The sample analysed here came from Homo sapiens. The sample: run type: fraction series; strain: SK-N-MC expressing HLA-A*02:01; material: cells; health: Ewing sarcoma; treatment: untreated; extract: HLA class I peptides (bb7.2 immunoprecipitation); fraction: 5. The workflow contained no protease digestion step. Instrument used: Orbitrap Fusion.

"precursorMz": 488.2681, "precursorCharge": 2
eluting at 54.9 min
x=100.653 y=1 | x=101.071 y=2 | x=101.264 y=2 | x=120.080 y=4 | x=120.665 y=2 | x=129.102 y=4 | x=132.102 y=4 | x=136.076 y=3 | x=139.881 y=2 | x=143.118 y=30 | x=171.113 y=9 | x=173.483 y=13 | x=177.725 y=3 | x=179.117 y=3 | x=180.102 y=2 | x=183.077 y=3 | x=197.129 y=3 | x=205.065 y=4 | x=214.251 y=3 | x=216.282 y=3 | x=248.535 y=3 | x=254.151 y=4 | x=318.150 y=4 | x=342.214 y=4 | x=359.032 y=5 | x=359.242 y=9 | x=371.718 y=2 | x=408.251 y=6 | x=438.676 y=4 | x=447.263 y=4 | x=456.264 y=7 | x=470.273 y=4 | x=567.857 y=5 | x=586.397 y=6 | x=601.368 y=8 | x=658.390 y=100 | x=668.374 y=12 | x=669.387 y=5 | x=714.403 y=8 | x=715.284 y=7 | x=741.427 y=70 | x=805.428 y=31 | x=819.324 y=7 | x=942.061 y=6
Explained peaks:
ion	m/z
y1	132.102
a2	143.118
b2	171.113
internal M(ox)G	205.065
b3-CH4SO	254.151
b3	318.150
y3-NH3	342.214
y3	359.242
precursor-CH4SO^2	456.264
y4-H2O	470.273
y5	601.368
y6	658.390
y7-CH4SO	741.427
y7	805.428
Suggested sequence: GLM(ox)GLERAL (confidence 0.99)
Calculated monoisotopic mass: 974.5219 Da
Backbone bonds with an ion: 5 of 8
Organism: Homo sapiens
Observed mass: 974.522 Da
Order taken from the database: G1-L2, L5-E6, R7-A8